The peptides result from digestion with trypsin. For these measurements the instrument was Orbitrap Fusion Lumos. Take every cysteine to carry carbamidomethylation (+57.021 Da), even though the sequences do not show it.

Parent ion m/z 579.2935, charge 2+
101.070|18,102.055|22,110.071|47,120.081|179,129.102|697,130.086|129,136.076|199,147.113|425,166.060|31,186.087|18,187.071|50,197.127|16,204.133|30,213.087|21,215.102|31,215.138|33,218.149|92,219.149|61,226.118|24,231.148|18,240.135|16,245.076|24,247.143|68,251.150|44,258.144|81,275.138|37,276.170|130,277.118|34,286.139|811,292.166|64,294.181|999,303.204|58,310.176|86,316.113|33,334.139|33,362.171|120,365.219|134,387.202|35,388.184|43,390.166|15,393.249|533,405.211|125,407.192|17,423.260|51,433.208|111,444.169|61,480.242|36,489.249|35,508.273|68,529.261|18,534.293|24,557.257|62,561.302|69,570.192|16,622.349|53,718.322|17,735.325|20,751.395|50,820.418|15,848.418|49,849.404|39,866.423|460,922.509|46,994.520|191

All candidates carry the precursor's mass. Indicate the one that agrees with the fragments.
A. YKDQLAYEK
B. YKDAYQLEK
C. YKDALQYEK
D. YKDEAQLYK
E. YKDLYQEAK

Candidate D. b and y ion matches: 6 for A, 6 for B, 6 for C, 11 for D and 7 for E.

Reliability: confident, 99%
Assignments:
147.113,y1
310.176,y2
423.260,y3
622.349,y5
751.395,y6
866.423,y7
994.520,y8
292.166,b2
407.192,b3
735.325,b6
848.418,b7
129.102,y1-H2O
130.086,y1-NH3
534.293,y4-NH3
849.404,y7-NH3
489.249,y8-NH3(2+)
275.138,b2-NH3
390.166,b3-NH3
820.418,a7
316.113,DEA internal
405.211,QLY internal
444.169,DEAQ internal
101.070,Imm-Q
102.055,Imm-E
136.076,Imm-Y